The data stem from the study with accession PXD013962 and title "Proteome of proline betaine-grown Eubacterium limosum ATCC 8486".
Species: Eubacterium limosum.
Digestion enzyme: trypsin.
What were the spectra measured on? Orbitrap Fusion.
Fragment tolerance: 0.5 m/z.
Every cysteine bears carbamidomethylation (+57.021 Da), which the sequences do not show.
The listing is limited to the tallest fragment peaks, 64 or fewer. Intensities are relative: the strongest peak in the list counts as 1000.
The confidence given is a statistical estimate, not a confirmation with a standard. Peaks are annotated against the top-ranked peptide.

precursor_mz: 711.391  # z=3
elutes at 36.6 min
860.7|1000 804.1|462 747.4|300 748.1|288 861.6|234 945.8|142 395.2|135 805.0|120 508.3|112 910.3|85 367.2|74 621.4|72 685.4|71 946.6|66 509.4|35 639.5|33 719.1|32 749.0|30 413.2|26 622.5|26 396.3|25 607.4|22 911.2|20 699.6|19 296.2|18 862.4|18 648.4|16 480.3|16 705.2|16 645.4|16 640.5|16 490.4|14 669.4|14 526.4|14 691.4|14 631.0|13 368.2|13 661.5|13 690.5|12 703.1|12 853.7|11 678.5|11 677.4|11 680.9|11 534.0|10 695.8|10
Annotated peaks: y13²⁺ = 719.1; y15²⁺ +LG = 804.1; y16²⁺ +I = 860.7; y17²⁺ +V = 910.3; y17³⁺ = 607.4; y18²⁺ +A = 945.8; b4 = 413.2; b6 +IL = 639.5; b4-H2O = 395.2; b5-H2O = 508.3; b6-H2O = 621.4; y14²⁺ or y6-H2O = 747.4; b4-H2O+i = 396.3; b5-H2O+i = 509.4; b6-H2O+i = 622.5; b6+i = 640.5
Best hit: ELAVILGDAALSDVDKIYAR
Estimated confidence: 0.99
Mods: none; Chemical formula: C95H158N24O31; Theoretical neutral mass: 2131.1525 Da; Backbone bonds with an ion: 6 of 19; Precursor neutral mass: 2131.151 Da